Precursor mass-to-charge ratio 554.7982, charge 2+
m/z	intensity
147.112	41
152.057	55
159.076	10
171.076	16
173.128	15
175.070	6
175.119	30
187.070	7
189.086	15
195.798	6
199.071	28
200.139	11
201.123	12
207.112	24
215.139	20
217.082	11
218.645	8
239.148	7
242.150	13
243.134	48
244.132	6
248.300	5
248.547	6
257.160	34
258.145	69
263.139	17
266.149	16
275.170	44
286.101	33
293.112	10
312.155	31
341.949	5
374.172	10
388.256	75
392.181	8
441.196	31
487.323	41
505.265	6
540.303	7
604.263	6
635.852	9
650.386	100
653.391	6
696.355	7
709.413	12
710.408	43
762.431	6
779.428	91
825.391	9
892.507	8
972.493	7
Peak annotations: y1 147.11, internal SL-CO 173.13, a2 189.09, b2-H2O 199.07, internal SL 201.12, internal LE-CO 215.14, b2 217.08, internal IQ 242.15, internal LE 243.13, y2-H2O 257.16, y2-NH3 258.15, internal YV 263.14, y2 275.17, internal EY 293.11, b3-H2O 312.16, internal EYV-H2O 374.17, y3 388.26, internal EYV 392.18, b4-H2O 441.20, y4 487.32, internal LEYV 505.27, b5-H2O 604.26, y5 650.39, y6 779.43, y7 892.51
Best match: ESLEYVIQK (confidence 99%)
Modified residues: none
Calculated mass: 1107.5812 Da
Precursor mass error: +0.6 ppm
Backbone bonds with an ion: 7 of 8
Residues whose order the peaks leave open: E1-S2

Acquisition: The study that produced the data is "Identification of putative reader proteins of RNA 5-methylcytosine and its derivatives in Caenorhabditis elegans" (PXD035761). In terms of species, the sample is from Caenorhabditis elegans. Recorded for this sample: material: whole worm lysate, RNA bait pulldown; time: gravid adult; medium: NGM plates with E. coli HB101. The peptides come from proteins digested with trypsin. Acquisition instrument: Q Exactive. Where isotope peaks gave a fragment's charge, it was converted to its singly charged m/z.